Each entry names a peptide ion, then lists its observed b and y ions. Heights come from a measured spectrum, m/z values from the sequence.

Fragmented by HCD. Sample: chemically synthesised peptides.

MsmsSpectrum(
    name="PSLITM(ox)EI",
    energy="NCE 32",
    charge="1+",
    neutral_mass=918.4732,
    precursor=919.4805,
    mz_values=np.array([185.092, 298.176, 408.180, 411.260, 509.228, 512.308, 622.312, 659.343, 788.386]),
    intensity_values=np.array([33, 100, 21, 30, 29, 15, 4, 8, 14]),
    ion=["b2", "b3", "y3", "b4", "y4", "b5", "y5", "b6", "b7"]
)

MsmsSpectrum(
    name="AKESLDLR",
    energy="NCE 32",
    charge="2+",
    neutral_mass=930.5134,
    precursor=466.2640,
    mz_values=np.array([175.119, 200.139, 288.203, 329.182, 403.230, 416.214, 430.745, 516.314, 603.346, 644.325, 732.389, 860.484]),
    intensity_values=np.array([10, 21, 91, 11, 5, 1, 16, 5, 43, 5, 100, 2]),
    ion=["y1", "b2", "y2", "b3", "y3", "b4", "y7++", "y4", "y5", "b6", "y6", "y7"]
)

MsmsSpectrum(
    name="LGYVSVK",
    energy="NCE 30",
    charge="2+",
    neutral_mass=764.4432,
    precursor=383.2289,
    mz_values=np.array([147.113, 171.113, 246.181, 298.176, 333.213, 334.176, 432.282, 595.345, 652.366]),
    intensity_values=np.array([17, 12, 12, 2, 39, 2, 21, 25, 100]),
    ion=["y1", "b2", "y2", "y5++", "y3", "b3", "y4", "y5", "y6"]
)

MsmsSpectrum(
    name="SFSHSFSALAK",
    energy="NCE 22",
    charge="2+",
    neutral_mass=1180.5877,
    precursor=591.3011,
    mz_values=np.array([147.113, 218.150, 235.108, 322.140, 331.234, 402.271, 430.735, 459.199, 474.251, 482.730, 489.303, 518.248, 546.231, 547.785, 636.372, 693.299, 723.404, 780.331, 851.368, 860.462, 947.495, 964.452, 1035.489]),
    intensity_values=np.array([15, 16, 14, 5, 3, 3, 39, 18, 100, 3, 4, 2, 9, 10, 14, 2, 35, 2, 6, 12, 24, 15, 16]),
    ion=["y1", "y2", "b2", "b3", "y3", "y4", "y8++", "b4", "y9++", "b9++", "y5", "b10++", "b5", "y10++", "y6", "b6", "y7", "b7", "b8", "y8", "y9", "b9", "b10"]
)

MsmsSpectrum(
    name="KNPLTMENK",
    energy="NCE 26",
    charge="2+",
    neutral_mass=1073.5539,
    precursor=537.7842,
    mz_values=np.array([147.113, 243.145, 261.156, 390.198, 416.715, 453.282, 473.737, 521.239, 554.330, 622.286, 735.371, 814.413, 832.423, 928.456, 946.466]),
    intensity_values=np.array([5, 16, 14, 3, 5, 2, 8, 6, 2, 11, 3, 11, 100, 4, 35]),
    ion=["y1", "b2", "y2", "y3", "y7++", "b4", "y8++", "y4", "b5", "y5", "y6", "b7", "y7", "b8", "y8"]
)